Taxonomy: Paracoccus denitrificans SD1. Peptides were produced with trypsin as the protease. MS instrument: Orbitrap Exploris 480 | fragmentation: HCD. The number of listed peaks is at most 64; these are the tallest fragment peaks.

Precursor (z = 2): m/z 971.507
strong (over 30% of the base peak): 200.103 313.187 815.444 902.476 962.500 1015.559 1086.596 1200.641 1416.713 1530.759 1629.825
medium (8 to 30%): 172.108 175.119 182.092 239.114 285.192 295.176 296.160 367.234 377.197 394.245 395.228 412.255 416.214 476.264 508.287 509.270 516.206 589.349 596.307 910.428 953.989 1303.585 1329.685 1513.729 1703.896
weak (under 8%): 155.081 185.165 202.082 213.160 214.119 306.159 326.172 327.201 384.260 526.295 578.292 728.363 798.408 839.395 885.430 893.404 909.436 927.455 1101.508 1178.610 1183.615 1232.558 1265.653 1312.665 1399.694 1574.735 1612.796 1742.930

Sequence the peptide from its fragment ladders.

Precursor neutral mass is 1940.999 Da (m/z 971.507, charge state 2+).

y-ion ladder, read starting at the C-terminus, from H2O plus a proton (19.018):
y1 175.119: +156.101 = R
y2 306.159: +131.040 = M
y3 377.197: +71.038 = A
y4 476.264: +99.067 = V
y5 589.349: +113.085 = L/I
y7 815.444: +226.095 = a mass that would fit E + P
y8 902.476: +87.032 = S
y9 1015.559: +113.083 = L/I
y10 1086.596: +71.037 = A
y11 1200.641: +114.045 = N
y12 1329.685: +129.044 = E
y13 1416.713: +87.028 = S
y14 1530.759: +114.046 = N
y15 1629.825: +99.066 = V
Step from the final y ion to the whole peptide (MH+): 312.18 = residues not identified by this step

Series: b; read from: N-terminus; start: a proton (1.007):
b2 200.103: +199.096 = a mass that would fit A + Q
b3 313.187: +113.084 = L/I
b4 412.255: +99.068 = V
b5 526.295: +114.040 = N
b? 927.455: +401.160 = residues not identified by this step

Reading, N- to C-terminus: {199.096}LVNSENALS{226.095}LVAMR (unresolved stretches are given as masses). L is written for L/I.

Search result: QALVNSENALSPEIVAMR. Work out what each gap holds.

199.096: QA, 199.096 by calculation
226.095: PE, 226.095 by calculation
Calculated mass 1940.999 Da; observed 1940.999 Da.

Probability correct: 99%
Explained peaks: 172.108 is a2; 175.119 is y1; 182.092 is b2-H2O; 185.165 is LV-CO internal; 200.103 is b2; 202.082 is NS internal; 213.160 is LV internal; 214.119 is VN internal; 285.192 is a3; 295.176 is b3-H2O; 296.160 is b3-NH3; 306.159 is y2; 313.187 is b3; 327.201 is LVN internal; 377.197 is y3; 384.260 is a4; 394.245 is b4-H2O; 395.228 is b4-NH3; 412.255 is b4; 476.264 is y4; 508.287 is y9++; 509.270 is b5-NH3; 526.295 is b5; 589.349 is y5; 596.307 is b6-NH3; 815.444 is y7; 839.395 is b8-NH3; 902.476 is y8; 909.436 is b9-H2O; 910.428 is b9-NH3; 927.455 is b9; 962.500 is prec-H2O++; 1015.559 is y9; 1086.596 is y10; 1183.615 is y11-NH3; 1200.641 is y11; 1312.665 is y12-NH3; 1329.685 is y12; 1399.694 is y13-NH3; 1416.713 is y13; 1513.729 is y14-NH3; 1530.759 is y14; 1612.796 is y15-NH3; 1629.825 is y15
Likely also present: VGIVSALAMDTPETAAPGDK (2+), giving 416.214 is y4; 885.430 is y9; 1101.508 is y11; 1303.585 is y13; 1574.735 is y16